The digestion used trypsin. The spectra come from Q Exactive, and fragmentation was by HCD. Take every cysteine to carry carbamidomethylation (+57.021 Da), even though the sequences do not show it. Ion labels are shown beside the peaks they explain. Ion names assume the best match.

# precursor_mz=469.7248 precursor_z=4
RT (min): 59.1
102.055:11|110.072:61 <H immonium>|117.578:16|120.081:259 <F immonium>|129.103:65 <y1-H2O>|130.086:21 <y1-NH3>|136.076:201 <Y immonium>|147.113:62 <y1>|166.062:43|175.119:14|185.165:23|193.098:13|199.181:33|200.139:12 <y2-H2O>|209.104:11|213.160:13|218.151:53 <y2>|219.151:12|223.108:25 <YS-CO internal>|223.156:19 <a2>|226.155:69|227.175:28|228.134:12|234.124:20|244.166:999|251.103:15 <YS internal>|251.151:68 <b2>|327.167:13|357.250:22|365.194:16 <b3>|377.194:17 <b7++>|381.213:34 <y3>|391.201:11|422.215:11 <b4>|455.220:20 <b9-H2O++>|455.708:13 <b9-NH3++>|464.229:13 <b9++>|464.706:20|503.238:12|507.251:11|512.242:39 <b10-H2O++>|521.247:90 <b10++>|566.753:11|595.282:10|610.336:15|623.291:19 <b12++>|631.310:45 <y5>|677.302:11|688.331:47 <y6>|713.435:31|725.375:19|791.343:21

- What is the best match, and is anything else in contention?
  IHNGPPHSSNFGYSYAK
Estimated confidence: 0.99
Other contenders: -

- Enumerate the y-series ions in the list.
  y1, y2, y3, y5 and y6.

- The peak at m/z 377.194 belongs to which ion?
  m/z 377.194: b7++, the first 7 residues (IHNGPPH), charge 2+.

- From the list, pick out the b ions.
  b2, b3, b4, b7, b9, b10 and b12.